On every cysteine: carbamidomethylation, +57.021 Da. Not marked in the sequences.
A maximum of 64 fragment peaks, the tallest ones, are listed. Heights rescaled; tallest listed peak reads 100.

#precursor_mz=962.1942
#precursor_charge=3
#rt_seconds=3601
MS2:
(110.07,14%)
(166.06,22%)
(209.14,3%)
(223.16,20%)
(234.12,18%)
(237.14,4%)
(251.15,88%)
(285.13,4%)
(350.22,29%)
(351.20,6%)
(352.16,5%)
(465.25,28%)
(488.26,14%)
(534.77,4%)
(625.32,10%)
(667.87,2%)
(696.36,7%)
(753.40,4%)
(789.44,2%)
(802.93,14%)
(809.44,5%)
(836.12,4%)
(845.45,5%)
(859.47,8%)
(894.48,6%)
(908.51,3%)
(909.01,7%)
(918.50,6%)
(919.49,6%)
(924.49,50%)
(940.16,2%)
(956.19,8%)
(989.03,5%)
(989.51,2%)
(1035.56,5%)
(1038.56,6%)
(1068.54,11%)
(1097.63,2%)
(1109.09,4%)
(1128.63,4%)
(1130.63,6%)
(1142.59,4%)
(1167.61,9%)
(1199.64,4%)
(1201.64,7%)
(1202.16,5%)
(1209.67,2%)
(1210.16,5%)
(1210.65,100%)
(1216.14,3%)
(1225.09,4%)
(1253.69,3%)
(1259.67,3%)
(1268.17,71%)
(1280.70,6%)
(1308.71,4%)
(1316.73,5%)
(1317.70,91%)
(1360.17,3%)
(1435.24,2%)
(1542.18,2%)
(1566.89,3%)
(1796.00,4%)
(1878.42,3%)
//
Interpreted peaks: y21++ 1210.65, y23++ 1317.70, b2 251.15, y22++ 1268.17, y24+++ 924.49, b3 350.22, b4 465.25, a2 223.16, y4 488.26, b14++ 802.93, immonium H 110.07, y9 1068.54, y5 625.32, y10 1167.61, b15++ 859.47, precursor-H2O+++ 956.19, b16++ 909.01, y6 696.36, y21-H2O++ 1201.64, b20++ 1130.63, y3 351.20, y11 1280.70, b18++ 1038.56, y21-NH3++ 1202.16, b11-H2O 1316.73, internal-HVD 352.16, y7 809.44, b17++ 989.03, y23-H2O++ 1308.71, y9++ 534.77, internal-HV 237.14, internal-HF 285.13, b13++ 753.40, internal-HV-CO 209.14, y22-NH3++ 1259.67, y8 908.51, y19++ 1097.63, b11++ 667.87
Candidate sequences:
1. LHVDPENFRLLGNVLVCVLAHHFGK	0.90
PTMs: only the fixed ones | Calculated monoisotopic mass: 2883.5330 Da | Precursor mass error: +9.6 ppm | Organism: Homo sapiens | Measured neutral mass: 2883.561 Da | Residues the ladder does not order: P5-E6, N7-L11, G12-N13, F23-K25

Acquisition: The sample was taken from Homo sapiens. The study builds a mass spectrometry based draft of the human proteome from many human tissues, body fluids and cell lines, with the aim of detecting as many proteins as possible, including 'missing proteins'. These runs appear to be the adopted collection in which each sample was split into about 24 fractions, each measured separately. The peptides come from proteins digested with trypsin. For these spectra the fragmentation method was HCD.